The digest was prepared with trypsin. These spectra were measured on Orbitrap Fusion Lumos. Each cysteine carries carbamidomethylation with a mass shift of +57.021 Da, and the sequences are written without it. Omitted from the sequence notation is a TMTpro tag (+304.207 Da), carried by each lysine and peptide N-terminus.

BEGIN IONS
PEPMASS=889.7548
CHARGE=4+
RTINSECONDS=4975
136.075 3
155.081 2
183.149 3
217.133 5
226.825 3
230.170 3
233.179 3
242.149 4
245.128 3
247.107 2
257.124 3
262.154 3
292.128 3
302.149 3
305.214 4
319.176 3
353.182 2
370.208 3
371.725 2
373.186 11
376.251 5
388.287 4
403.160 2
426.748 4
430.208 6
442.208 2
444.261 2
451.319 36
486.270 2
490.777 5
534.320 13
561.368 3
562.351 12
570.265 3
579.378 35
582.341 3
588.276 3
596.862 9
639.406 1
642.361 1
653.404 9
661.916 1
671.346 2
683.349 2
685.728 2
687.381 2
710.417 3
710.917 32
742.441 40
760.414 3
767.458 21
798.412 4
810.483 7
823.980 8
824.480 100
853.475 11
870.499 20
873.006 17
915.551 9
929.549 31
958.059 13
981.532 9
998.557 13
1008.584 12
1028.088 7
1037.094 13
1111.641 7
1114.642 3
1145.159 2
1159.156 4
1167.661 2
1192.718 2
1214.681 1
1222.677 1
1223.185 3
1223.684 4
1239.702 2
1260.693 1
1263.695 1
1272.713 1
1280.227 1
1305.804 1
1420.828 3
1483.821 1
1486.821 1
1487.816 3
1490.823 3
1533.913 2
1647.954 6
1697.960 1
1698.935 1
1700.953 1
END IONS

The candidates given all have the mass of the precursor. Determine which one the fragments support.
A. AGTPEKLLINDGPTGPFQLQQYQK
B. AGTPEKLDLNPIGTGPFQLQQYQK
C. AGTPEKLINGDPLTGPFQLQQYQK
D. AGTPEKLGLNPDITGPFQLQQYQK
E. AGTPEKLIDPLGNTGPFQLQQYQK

Candidate B. The b and y ions that match come to 21 for A, 29 for B, 21 for C, 21 for D and 23 for E.

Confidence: 99%
Peaks accounted for:
824.480,b10++
742.441,y3
451.319,y1
579.378,y2
710.917,b8++
929.549,b12++
767.458,b9++
870.499,y4
873.006,b11++
958.059,b13++
1037.094,b15++
534.320,b3
998.557,y5
562.351,y2-NH3
1008.584,b14++
373.186,int PFQ
853.475,y4-NH3
653.404,b7++
596.862,b6++
981.532,y5-NH3
1028.088,b15-H2O++
1111.641,y6
430.208,int GPFQ
1647.954,b10
376.251,b1
217.133,int PF-CO
305.214,cleaved tag
1223.684,b18++ isotope
242.149,int QL
1159.156,b17++
561.368,y2-H2O
370.208,int QLQ
245.128,int PF
136.075,immonium Y
1420.828,b8
302.149,int GPF
760.414,b5
257.124,int QQ
1223.185,b18++
292.128,int QY
155.081,int GP
1533.913,b9
486.270,int PFQL
371.725,y3++
1239.702,y7
1192.718,b6
1222.677,y7-NH3
1305.804,b7
1483.821,y9
1214.681,b18-NH3++